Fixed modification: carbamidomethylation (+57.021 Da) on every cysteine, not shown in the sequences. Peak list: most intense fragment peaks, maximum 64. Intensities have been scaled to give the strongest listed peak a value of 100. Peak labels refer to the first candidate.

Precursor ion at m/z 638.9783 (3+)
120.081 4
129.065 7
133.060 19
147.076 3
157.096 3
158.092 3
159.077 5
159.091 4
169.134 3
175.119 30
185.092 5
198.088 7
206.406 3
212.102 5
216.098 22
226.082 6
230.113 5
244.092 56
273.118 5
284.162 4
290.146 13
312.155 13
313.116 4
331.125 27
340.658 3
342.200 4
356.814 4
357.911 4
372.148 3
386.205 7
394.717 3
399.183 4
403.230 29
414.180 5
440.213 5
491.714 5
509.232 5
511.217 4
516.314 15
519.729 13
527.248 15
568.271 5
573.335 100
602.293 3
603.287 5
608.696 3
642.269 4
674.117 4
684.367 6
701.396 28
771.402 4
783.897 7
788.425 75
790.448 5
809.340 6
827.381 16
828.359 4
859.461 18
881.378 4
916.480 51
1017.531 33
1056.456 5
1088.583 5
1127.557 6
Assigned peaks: GA internal (129.065), SP-CO internal (157.096), y1-NH3 (158.092), TG internal (159.077), y1 (175.119), SP internal (185.092), GAT-H2O internal (212.102), a2 (216.098), b2-H2O (226.082), GAT internal (230.113), b2 (244.092), y2-NH3 (273.118), SPV internal (284.162), y2 (290.146), PVD internal (312.155), b3-H2O (313.116), b3 (331.125), LLD internal (342.200), DQGA internal (372.148), y3-NH3 (386.205), y7^2 (394.717), y3 (403.230), PVDQ internal (440.213), b5-H2O (509.232), y4 (516.314), b5 (527.248), PVDQGA internal (568.271), y5 (573.335), b6 (642.269), y6-NH3 (684.367), y6 (701.396), y7-NH3 (771.402), y16-H2O^2 (783.897), y7 (788.425), b8-H2O (809.340), y8 (859.461), y9 (916.480), y10 (1017.531), b11 (1056.456)
Candidate: N[+0.9840]QSPVDQGATGASQGLLDR
ID confidence: 85%
Competing matches: NQ[+0.9840]SPVDQGATGASQGLLDR 15%
The site of the modification is ambiguous.
Theoretical neutral mass: 1913.9079 Da; Cleavages seen: 14 of 18; Protein: Syndecan-1 (SDC1, P18827); Position in protein: 231-249; Measured neutral mass: 1913.913 Da; Order not fixed by the main ion series: N1-Q2, P4-V5, Q7-A9

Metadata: Sample organism: Homo sapiens. Protease for the digest: trypsin. Peptide fragmentation: HCD.